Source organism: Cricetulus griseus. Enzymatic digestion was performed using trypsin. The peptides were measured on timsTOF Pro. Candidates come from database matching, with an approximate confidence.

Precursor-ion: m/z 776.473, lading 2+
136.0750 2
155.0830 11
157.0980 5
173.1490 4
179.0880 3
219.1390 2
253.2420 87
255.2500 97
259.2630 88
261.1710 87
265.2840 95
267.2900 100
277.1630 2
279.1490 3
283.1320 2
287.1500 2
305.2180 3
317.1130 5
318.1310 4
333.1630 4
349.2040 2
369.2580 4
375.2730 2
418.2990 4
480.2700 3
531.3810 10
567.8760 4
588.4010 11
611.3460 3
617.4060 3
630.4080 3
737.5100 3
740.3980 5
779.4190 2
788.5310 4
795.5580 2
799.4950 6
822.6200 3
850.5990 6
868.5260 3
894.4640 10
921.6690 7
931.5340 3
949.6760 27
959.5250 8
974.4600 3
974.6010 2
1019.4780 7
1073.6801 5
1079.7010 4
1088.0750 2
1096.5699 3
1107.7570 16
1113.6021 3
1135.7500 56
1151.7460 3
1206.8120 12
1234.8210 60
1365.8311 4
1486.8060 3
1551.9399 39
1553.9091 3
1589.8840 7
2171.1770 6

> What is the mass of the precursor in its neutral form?
M = (m/z − 1.00728) × 2 = 1550.931 Da.

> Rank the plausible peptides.
1. [TMTpro]-K[TMTpro]LVWVPSD (confidence 0.90)

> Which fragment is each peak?
318.1310	y3
737.5100	b1
850.5990	b2
949.6760	b3
1135.7500	b4
1234.8210	b5
822.6200	a2
921.6690	a3
1107.7570	a4
1551.9399	precursor
305.2180	intact tag

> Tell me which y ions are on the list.
y3.

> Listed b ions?
b1, b2, b3, b4 and b5.

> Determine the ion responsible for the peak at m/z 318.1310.
m/z 318.1310 is due to y3, that is, the last 3 residues (PSD), charge 1+.

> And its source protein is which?
Myosin-9 (H671_2g5970, A0A061IEH1), residues 30 to 37 (not unique: other genes encoding it, 2).